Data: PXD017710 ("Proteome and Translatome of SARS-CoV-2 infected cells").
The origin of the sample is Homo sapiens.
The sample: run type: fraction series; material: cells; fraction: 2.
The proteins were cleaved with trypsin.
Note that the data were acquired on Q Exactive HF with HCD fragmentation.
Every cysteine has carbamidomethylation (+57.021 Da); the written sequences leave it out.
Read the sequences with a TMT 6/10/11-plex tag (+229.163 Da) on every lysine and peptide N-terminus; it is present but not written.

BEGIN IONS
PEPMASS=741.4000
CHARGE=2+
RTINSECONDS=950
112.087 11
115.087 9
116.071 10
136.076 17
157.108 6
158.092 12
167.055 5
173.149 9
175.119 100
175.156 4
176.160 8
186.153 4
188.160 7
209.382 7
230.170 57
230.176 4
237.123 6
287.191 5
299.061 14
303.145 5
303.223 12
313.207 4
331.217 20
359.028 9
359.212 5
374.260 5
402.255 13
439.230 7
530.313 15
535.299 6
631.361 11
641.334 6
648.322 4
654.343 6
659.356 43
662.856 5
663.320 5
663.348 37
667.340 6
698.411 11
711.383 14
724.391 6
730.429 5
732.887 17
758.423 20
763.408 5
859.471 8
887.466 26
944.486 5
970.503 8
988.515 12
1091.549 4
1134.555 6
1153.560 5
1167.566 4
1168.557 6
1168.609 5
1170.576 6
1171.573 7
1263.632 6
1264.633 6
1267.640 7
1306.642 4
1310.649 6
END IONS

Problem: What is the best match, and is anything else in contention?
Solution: TAQEVETYRR
Assignment confidence: very strong
Competing matches: none

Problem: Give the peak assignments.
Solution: 175.119 -> y1 | 331.217 -> b1 | 402.255 -> b2 | 530.313 -> b3 | 659.356 -> b4 | 758.423 -> b5 | 887.466 -> b6 | 988.515 -> b7 | 654.343 -> b9 2+ | 157.108 -> y1-H2O | 158.092 -> y1-NH3 | 313.207 -> y2-H2O | 970.503 -> b7-H2O | 1134.555 -> b8-NH3 | 303.223 -> a1 | 374.260 -> a2 | 631.361 -> a4 | 730.429 -> a5 | 859.471 -> a6 | 732.887 -> prec-NH3 2+ | 112.087 -> imm R-NH3 | 136.076 -> imm Y | 230.170 -> intact tag

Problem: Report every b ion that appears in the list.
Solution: b1, b2, b3, b4, b5, b6, b7 and b9.

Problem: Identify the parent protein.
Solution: Probable ATP-dependent RNA helicase DDX5 (DDX5, P17844), residues 69 to 78.

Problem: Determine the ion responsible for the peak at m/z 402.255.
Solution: Identity of m/z 402.255: b2 - the first 2 residues (TA), charge 1+.